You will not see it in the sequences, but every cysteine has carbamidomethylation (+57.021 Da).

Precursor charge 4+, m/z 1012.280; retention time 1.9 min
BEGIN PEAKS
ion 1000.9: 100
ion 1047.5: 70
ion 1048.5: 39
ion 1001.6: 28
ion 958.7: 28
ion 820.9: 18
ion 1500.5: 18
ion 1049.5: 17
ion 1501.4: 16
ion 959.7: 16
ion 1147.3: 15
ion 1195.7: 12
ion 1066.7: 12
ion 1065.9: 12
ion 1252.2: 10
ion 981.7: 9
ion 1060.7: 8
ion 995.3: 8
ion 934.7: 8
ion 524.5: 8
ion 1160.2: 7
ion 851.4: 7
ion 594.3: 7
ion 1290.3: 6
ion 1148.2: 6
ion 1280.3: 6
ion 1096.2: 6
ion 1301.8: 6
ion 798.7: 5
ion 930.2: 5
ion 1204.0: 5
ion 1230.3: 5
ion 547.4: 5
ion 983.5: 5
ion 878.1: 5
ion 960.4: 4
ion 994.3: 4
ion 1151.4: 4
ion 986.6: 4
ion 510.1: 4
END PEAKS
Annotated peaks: none
Possible identities: unknown
Measured neutral mass: 4045.091 Da

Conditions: The study profiles the proteome of Salmonella enterica serovar Typhimurium cells infected with the giant phage SPN3US. It compares them with an uninfected culture at 20 minutes post infection. Each sample's gel lane was cut into six slices that were analysed separately. Proteins were proteolysed with trypsin. Data acquired on LTQ Orbitrap Velos. Fragment m/z values are accurate only to about 0.5.